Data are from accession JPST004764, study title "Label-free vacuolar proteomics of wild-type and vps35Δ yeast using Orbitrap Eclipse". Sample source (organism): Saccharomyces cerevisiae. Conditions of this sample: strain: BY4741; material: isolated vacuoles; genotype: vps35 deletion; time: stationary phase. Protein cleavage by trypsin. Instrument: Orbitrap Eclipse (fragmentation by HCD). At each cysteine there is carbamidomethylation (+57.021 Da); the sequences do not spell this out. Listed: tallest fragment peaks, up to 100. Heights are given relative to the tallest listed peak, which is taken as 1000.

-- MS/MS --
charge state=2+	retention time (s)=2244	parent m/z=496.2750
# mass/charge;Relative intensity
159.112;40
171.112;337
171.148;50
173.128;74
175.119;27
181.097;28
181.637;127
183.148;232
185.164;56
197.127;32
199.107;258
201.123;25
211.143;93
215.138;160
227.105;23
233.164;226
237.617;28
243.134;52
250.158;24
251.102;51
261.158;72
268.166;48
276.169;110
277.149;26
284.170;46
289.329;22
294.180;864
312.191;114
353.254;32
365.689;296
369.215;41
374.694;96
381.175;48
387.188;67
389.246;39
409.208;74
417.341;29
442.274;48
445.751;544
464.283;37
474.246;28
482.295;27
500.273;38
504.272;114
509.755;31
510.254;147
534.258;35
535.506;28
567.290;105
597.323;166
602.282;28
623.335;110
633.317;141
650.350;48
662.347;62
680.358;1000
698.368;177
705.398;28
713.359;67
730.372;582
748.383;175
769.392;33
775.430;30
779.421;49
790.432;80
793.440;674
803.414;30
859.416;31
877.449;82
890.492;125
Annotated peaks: 171.112 is a2 | 181.097 is b2-H2O | 183.148 is internal PL-CO | 197.127 is internal LT-H2O | 199.107 is b2 | 211.143 is internal PL | 215.138 is internal LT | 268.166 is internal PLG | 276.169 is y2-H2O | 294.180 is y2 | 312.191 is b3 | 369.215 is b4 | 387.188 is internal GLTD | 409.208 is y3 | 445.751 is y8++ | 464.283 is b5-H2O | 482.295 is b5 | 510.254 is y4 | 597.323 is internal PLGLTD | 623.335 is y5 | 662.347 is y6-H2O | 680.358 is y6 | 698.368 is b7 | 775.430 is y7-H2O | 793.440 is y7 | 890.492 is y8
Candidates: {"TPLGLTDFK": "high, 99%"}
Modified residues: none | Mass error: -3.2 ppm | Intensity explained: 63% | Backbone bonds with an ion: 7 of 8 | Protein match: Very long-chain fatty acid transport protein (FAT1, P38225) | Protein's organism: Saccharomyces cerevisiae | Measured neutral mass: 990.535 Da